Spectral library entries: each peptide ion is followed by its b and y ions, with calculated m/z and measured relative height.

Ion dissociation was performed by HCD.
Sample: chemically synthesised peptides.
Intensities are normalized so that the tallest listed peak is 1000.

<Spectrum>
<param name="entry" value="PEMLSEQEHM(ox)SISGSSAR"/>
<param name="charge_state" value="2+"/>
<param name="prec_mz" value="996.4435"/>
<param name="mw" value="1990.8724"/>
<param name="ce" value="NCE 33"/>
<mz>175.119 227.103 358.143 471.227 1048.484</mz>
<intensity>1000 390 519 636 313</intensity>
<annotation>"y1" "b2" "b3" "b4" "y10"</annotation>
</Spectrum>

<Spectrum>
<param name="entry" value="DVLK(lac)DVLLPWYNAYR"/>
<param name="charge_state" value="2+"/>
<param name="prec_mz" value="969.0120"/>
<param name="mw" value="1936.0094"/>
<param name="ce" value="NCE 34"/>
<mz>175.119 215.103 328.187 338.182 409.219 428.245 523.262 528.303 643.330 686.326 742.398 855.482 872.405 969.458 1082.542 1195.626 1294.694 1409.721 1609.837</mz>
<intensity>78 122 99 19 18 9 43 116 90 25 67 17 32 1000 277 287 114 188 45</intensity>
<annotation>"y1" "b2" "b3" "y2" "y3" "b7^2+" "y4" "b4" "b5" "y5" "b6" "b7" "y6" "y7" "y8" "y9" "y10" "y11" "y12"</annotation>
</Spectrum>

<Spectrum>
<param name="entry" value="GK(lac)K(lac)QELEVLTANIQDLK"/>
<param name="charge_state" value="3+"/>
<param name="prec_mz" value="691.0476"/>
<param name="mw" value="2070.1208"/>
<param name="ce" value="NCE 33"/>
<mz>147.113 258.145 260.197 358.185 375.224 458.261 479.248 503.282 586.320 616.366 715.362 730.409 801.446 828.446 902.494 957.489 1015.578 1056.557 1114.647</mz>
<intensity>309 167 283 100 219 244 165 223 87 136 303 302 610 233 1000 516 382 291 132</intensity>
<annotation>"y1" "b2" "y2" "b5^2+" "y3" "b3" "b7^2+" "y4" "b4" "y5" "b5" "y6" "y7" "b6" "y8" "b7" "y9" "b8" "y10"</annotation>
</Spectrum>

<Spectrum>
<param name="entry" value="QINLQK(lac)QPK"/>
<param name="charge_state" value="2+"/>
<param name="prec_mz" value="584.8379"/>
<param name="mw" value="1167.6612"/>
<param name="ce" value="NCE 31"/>
<mz>147.113 242.150 244.166 356.193 372.224 407.245 463.259 464.267 469.277 572.340 597.336 700.399 797.452 813.483 927.526 1040.610</mz>
<intensity>958 396 1000 165 172 116 62 34 55 484 88 651 52 207 802 77</intensity>
<annotation>"y1" "b2" "y2" "b3" "y3" "y6^2+" "b7^2+" "y7^2+" "b4" "y4" "b5" "y5" "b6" "y6" "y7" "y8"</annotation>
</Spectrum>